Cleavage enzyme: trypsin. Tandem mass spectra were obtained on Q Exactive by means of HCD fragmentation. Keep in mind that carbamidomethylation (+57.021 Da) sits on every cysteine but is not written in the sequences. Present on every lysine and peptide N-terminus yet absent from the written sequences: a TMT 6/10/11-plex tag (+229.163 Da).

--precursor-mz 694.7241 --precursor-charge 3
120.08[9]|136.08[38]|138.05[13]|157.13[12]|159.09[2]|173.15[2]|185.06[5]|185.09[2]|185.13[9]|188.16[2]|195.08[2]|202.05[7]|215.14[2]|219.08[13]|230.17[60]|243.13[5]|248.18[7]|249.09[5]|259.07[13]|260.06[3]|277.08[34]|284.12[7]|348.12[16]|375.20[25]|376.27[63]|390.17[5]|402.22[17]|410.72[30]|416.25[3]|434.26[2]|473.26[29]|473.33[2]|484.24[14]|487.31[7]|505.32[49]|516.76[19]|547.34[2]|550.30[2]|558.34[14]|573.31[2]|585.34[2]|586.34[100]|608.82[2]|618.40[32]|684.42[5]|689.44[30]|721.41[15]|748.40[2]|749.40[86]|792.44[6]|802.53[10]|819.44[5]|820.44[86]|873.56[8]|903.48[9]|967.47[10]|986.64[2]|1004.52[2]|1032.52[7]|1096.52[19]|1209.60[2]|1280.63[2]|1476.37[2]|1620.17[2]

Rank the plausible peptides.
1. GDALYAMELALSLEK (confidence 99%)

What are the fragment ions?
376.27: y1
505.32: y2
618.40: y3
402.22: b2
473.26: b3
586.34: b4
749.40: b5
820.44: b6
487.31: y2-18
558.34: a4
721.41: a5
792.44: a6
157.13: internal AL-28
185.13: internal AL
215.14: internal EL-28
243.13: internal EL
136.08: Imm-Y
230.17: tag ion

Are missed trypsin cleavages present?
Missed sites: 0.